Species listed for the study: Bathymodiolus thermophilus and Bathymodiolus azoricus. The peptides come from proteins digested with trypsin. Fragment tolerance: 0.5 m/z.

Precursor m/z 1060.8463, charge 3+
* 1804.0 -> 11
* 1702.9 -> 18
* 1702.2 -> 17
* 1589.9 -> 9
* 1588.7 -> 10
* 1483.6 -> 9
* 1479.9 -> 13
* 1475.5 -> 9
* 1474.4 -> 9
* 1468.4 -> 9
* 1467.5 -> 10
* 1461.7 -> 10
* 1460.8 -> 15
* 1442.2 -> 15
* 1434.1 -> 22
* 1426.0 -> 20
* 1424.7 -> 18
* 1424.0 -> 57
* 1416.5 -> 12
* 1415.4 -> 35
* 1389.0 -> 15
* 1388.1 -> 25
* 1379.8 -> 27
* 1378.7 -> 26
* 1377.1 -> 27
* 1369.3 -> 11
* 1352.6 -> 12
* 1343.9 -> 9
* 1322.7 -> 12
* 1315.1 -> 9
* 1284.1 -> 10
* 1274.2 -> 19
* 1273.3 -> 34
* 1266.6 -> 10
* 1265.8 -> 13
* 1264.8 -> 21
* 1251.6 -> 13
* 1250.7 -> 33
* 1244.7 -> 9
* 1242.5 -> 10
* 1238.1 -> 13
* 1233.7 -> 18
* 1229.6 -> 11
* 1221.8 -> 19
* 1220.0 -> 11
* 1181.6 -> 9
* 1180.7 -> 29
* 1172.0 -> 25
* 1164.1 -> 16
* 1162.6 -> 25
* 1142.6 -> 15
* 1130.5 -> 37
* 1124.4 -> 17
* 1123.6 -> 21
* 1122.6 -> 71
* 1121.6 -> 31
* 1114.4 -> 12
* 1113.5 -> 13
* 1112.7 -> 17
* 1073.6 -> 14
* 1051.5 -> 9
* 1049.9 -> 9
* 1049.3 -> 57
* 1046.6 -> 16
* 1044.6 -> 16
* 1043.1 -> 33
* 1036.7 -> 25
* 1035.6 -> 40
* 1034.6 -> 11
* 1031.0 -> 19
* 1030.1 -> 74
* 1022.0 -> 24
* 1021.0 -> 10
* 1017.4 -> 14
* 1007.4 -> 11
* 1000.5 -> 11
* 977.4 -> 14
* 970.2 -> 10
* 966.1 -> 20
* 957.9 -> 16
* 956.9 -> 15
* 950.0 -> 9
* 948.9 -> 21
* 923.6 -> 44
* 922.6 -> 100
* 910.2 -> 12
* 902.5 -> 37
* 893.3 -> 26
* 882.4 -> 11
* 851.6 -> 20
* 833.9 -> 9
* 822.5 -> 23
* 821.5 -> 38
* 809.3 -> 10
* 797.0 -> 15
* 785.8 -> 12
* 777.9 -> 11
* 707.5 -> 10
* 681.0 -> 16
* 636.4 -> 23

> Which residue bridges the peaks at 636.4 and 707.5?
The spacing of 71.1 matches alanine (A), whose residue mass is 71.0.

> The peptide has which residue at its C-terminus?
K, lysine.

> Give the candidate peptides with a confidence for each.
SQVNDYDWTHLTQLTQQSLTNATEASTK, highly likely, 90%

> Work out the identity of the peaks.
m/z 636.4: y6
m/z 707.5: y7
m/z 821.5: y8
m/z 922.6: y9
m/z 1035.6: y10
m/z 1122.6: y11
m/z 1250.7: y12
m/z 1378.7: y13
m/z 797.0: y15 2+
m/z 1588.7: b13
m/z 851.6: b14 2+
m/z 966.1: b16 2+
m/z 1030.1: b17 2+
m/z 1073.6: b18 2+
m/z 1130.5: b19 2+
m/z 1273.3: b22 2+
m/z 1388.1: b24 2+
m/z 1424.0: b25 2+
m/z 1467.5: b26 2+
m/z 1238.1: b21 2+ or y22 2+
m/z 822.5: y8 13C
m/z 923.6: y9 13C
m/z 1123.6: y11 13C
m/z 1251.6: y12 13C

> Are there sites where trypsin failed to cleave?
Count: 0.

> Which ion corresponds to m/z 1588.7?
The ion observed at m/z 1588.7 is b13. It represents the first 13 residues (SQVNDYDWTHLTQ), charge 1+.

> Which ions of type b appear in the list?
b13, b14, b16, b17, b18, b19, b22, b24, b25 and b26.

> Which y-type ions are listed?
y6, y7, y8, y9, y10, y11, y12, y13 and y15.